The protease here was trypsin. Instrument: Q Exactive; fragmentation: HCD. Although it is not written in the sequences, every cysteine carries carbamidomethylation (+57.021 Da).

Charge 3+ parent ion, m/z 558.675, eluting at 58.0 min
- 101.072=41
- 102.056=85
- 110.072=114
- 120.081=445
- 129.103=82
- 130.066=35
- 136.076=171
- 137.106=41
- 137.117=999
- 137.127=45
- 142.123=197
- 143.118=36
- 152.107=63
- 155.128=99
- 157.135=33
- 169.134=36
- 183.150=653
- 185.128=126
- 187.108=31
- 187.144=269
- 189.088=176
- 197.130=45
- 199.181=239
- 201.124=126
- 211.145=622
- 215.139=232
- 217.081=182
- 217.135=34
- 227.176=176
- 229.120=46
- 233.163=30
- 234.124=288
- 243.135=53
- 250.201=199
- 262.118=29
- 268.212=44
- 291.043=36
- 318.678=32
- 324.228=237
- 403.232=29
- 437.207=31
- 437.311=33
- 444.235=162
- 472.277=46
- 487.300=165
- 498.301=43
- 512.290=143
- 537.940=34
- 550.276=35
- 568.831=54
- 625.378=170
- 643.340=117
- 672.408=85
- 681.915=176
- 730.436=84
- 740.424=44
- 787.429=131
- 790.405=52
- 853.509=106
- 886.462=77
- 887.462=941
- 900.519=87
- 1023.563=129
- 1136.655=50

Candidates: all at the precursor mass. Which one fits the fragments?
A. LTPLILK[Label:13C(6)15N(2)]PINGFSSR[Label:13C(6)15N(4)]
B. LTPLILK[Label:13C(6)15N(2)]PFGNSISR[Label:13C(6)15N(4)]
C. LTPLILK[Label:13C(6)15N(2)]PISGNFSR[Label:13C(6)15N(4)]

Answer: B, LTPLILK[Label:13C(6)15N(2)]PFGNSISR[Label:13C(6)15N(4)].

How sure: 0.99
Peak labels:
120.081: imm F
185.128: y1
187.144: a2
197.130: b2-H2O
215.139: b2
324.228: PLI internal
437.311: PLIL internal
444.235: y8++
472.277: y4
487.300: y13+++
512.290: y9++
568.831: y10++
625.378: y11++
643.340: y6
681.915: y12++
730.436: y13++
790.405: y7
887.462: y8
1023.563: y9
1136.655: y10